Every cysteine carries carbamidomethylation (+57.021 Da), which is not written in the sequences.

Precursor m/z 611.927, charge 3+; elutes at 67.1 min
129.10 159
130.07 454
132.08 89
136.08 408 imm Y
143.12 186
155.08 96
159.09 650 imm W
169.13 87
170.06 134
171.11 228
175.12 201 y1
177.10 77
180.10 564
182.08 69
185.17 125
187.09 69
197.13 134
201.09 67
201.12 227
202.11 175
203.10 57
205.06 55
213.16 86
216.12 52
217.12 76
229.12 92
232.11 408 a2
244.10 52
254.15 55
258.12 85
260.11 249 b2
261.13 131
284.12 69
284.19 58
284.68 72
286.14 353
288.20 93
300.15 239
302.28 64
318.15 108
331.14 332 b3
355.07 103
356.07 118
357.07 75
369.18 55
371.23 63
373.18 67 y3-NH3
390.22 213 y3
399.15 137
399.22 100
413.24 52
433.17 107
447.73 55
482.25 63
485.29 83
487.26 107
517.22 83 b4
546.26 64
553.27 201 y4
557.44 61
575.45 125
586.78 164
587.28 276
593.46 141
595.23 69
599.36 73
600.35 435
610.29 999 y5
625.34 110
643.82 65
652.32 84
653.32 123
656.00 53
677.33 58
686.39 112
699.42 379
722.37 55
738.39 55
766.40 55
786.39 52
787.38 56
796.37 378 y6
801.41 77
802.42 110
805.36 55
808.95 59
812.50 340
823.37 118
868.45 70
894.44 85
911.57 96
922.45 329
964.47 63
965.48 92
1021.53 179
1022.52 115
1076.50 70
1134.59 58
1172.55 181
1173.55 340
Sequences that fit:
* CVAWYDNEWGYSQR (99%)
Modifications: only the fixed ones
Formula: C82H108N22O25S
Monoisotopic mass: 1832.7577 Da
Protein's organism: Ectocarpus siliculosus
Neutral mass: 1832.759 Da
Stretches of unproven order: C1-V2, Y5-E8, S12-Q13
Likely interfering peptide: M[Oxidation]FLRGDSVVLVLRNPT (3+), giving y2 217.12, y5 600.35, y6 699.42, y7 812.50, b7 823.37, y8 911.57, b8 922.45

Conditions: The sample is from Ectocarpus siliculosus. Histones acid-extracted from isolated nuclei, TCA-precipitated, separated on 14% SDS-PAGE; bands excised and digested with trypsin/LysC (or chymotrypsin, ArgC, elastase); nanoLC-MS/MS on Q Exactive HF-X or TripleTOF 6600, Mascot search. The enzyme used for digestion was trypsin. For these measurements the instrument was Q Exactive HF-X and fragmentation was done by HCD.